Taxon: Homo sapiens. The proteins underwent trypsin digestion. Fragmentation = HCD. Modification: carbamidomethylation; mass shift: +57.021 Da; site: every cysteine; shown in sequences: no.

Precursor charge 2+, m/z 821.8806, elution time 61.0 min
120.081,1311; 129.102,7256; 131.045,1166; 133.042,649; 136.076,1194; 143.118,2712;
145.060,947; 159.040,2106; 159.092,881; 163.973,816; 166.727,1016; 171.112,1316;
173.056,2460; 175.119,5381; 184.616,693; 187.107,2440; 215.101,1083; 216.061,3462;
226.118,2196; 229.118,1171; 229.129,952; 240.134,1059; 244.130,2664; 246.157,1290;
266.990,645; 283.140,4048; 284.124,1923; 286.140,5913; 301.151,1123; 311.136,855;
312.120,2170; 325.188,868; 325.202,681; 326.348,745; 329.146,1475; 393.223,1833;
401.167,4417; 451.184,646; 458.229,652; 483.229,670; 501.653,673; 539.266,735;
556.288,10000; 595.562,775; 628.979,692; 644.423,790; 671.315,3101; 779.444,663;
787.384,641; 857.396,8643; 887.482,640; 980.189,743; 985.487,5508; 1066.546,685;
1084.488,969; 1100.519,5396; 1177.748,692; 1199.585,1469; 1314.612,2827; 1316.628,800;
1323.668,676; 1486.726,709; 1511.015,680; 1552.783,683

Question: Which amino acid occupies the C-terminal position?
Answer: Arginine (R)

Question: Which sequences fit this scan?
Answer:
  [Carbamyl]-N[Deamidated]GIDVDKWDYFAR (confidence 0.99)

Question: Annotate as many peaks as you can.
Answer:
y1	175.119
y2	246.157
y3	393.223
y4	556.288
y5	671.315
y6	857.396
y7	985.487
y8	1100.519
y9	1199.585
y10	1314.612
b1	159.040
b2	216.061
b3	329.146
y2-17	229.129
y4-17	539.266
b3-18	311.136
b3-17	312.120
a1	131.045
a3	301.151
GI-28 internal	143.118
GI internal	171.112
DV-28 internal	187.107
DV internal	215.101
ID internal	229.118
DK internal	244.130
GID internal	286.140
immonium F	120.081
immonium Y	136.076
immonium W	159.092